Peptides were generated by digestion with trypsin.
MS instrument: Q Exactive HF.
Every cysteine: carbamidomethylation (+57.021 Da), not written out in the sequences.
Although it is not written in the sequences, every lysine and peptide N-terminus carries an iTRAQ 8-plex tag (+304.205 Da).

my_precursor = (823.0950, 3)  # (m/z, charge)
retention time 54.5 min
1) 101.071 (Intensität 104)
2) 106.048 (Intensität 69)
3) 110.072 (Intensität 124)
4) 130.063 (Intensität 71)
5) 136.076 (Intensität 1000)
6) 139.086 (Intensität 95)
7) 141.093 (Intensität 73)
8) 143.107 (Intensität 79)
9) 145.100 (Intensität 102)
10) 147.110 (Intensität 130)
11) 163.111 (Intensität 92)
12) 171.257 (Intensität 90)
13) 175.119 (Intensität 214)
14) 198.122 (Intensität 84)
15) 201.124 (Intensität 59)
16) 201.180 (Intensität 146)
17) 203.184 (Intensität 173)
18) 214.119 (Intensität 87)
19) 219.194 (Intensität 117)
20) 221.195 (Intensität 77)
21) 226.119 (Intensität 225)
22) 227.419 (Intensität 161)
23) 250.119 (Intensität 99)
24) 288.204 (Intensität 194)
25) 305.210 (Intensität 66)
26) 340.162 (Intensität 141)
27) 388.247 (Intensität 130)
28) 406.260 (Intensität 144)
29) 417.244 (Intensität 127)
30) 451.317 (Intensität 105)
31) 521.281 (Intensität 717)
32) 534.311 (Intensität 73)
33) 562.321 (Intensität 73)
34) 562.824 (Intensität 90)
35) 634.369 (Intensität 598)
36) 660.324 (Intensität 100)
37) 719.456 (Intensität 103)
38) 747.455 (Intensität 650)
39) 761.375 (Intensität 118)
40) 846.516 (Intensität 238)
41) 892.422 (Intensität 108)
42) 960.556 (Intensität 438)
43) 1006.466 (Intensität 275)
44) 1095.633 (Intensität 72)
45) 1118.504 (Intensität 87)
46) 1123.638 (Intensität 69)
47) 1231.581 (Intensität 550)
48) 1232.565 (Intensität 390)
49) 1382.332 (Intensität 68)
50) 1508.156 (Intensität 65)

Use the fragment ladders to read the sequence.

The precursor sits at m/z 823.0950 with charge 3+, so the neutral mass is 2466.263 Da.

y ions in order from the C-terminus, measured from water plus a proton (19.018):
y1 175.119: +156.101 = R
y2 288.204: +113.085 = L/I
y3 417.244: +129.040 = E
y5 660.324: +243.080 = a gap (could be D + Q, or E + N, in either order)
y6 761.375: +101.051 = T
y7 892.422: +131.047 = M
y8 1006.466: +114.044 = N
y10 1231.581: +225.115 = a gap (could be P + Q, in either order)
From the end of the y ladder to the whole peptide (MH+): 1235.69 = an unresolved gap

b series, N-terminal residue first, counted from a proton (1.007):
b1 406.260: +405.253 = T with the terminal +304.21
b2 521.281: +115.021 = tentatively D
b3 634.369: +113.088 = L/I
b4 747.455: +113.086 = L/I
b5 846.516: +99.061 = V
b6 960.556: +114.040 = N
b7 1123.638: +163.082 = Y

Given the precursor mass, the b ion at 1123.638 and the y ion at 1231.581 break bonds that are 113.06 apart: L/I

These steps get as far as T(115.021 Da)LLVNYL(225.115 Da)NMT(243.080 Da)ELR, leaving the gaps open. L is written for L/I.

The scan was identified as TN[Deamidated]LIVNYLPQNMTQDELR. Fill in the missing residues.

N[Deamidated] accounts for the 115.021 gap (calc. 115.027).
PQ accounts for the 225.115 gap (calc. 225.111).
QD accounts for the 243.080 gap (calc. 243.086).
The peptide's calculated mass is 2466.273 Da.

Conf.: 99%
Peak labels: 175.119 = y1; 288.204 = y2; 417.244 = y3; 660.324 = y5; 761.375 = y6; 892.422 = y7; 1006.466 = y8; 1231.581 = y10; 406.260 = b1; 521.281 = b2; 634.369 = b3; 747.455 = b4; 846.516 = b5; 960.556 = b6; 1123.638 = b7; 719.456 = a4; 1095.633 = a7; 198.122 = int(PQ-CO); 214.119 = int(VN); 226.119 = int(PQ); 340.162 = int(PQN); 101.071 = imm. Q; 136.076 = imm. Y; 305.210 = whole tag